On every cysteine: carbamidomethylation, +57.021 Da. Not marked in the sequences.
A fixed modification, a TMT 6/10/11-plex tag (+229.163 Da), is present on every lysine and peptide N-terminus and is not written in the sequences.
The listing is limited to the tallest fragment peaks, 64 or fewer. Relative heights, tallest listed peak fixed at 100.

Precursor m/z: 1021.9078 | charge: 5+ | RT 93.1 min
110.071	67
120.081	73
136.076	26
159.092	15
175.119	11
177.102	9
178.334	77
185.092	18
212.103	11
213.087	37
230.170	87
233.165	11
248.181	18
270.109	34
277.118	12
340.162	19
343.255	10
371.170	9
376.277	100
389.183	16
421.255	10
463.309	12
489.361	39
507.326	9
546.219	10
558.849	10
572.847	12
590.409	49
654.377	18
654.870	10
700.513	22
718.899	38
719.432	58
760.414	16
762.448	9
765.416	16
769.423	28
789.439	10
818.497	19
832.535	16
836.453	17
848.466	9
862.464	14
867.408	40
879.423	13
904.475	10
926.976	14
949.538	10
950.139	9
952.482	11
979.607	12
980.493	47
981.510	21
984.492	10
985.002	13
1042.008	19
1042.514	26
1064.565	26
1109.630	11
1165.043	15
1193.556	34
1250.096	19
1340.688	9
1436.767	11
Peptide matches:
1. LKPESMYETWEDDMDGIHIVAFAEEADPDGFEFLETLK | secure
Share of listed intensity explained: 63%
Bond coverage: 21 of 37
Measured neutral mass: 5104.503 Da
Order not shown by the fragments: P3-S5, M14-D15, I19-V20, A21-E32, L34-E35
Ions assigned: immonium H = 110.071, immonium F = 120.081, immonium Y = 136.076, immonium W = 159.092, internal DP-CO = 185.092, internal DP = 213.087, cleaved tag = 230.170, internal PDG = 270.109, internal FE = 277.118, b1 = 343.255, y1 = 376.277, internal GIHI = 421.255, y2 = 489.361, b5^2 = 507.326, internal ETWE = 546.219, b6^2 = 572.847, y3 = 590.409, b7^2 = 654.377, b2 = 700.513, b8^2 = 718.899, b9-H2O^2 = 760.414, b9^2 = 769.423, y5 = 832.535, b10^2 = 862.464, b18^3 = 879.423, b11^2 = 926.976, b20^3 = 950.139, y6 = 979.607, b12^2 = 984.492, b12^2 M+1 = 985.002, b13^2 = 1042.008, b13^2 M+1 = 1042.514, b15^2 = 1165.043, b16^2 = 1193.556, b17^2 = 1250.096

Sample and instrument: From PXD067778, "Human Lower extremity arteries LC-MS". The analysed material came from Homo sapiens. Recorded for this sample: material: lower extremity artery. Peptides were produced with trypsin as the protease. The measurements used TripleTOF 5600 as the mass spectrometer and HCD for fragmentation.